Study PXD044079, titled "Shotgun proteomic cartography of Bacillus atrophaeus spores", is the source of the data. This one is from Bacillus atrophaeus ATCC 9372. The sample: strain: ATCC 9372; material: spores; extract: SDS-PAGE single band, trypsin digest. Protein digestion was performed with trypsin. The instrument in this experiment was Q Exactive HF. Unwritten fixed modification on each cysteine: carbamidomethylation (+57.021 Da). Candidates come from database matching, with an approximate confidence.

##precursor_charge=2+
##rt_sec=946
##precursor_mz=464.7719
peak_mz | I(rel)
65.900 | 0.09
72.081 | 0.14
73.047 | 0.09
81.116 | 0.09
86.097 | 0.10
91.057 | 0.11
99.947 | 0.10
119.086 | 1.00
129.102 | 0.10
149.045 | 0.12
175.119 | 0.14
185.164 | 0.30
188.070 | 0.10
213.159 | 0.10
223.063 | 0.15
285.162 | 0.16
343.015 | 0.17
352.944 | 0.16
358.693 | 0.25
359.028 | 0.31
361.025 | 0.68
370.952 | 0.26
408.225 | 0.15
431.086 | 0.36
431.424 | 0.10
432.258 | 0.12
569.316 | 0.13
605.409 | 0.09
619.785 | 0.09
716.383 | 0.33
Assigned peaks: 72.081 [V immonium], 86.097 [L/I immonium], 175.119 [y1], 185.164 [a2], 213.159 [b2], 285.162 [y4 2+], 358.693 [y5 2+], 408.225 [y6 2+], 432.258 [y3], 569.316 [y4], 716.383 [y5]
Candidate: LVFHKER
Assignment confidence: almost certain
Chemical formula: C43H69N13O10
Precursor error: +0.2 ppm
Explained intensity: 31%
Bond coverage: 5 of 6
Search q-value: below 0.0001
Source protein: L-lysine N6-monooxygenase MbtG (BATR1942_02540, A0ABM5LUN7)
Protein positions: 365-371
Taxon: Bacillus atrophaeus
Observed mass: 927.529 Da
Order not shown by the fragments: K5-E6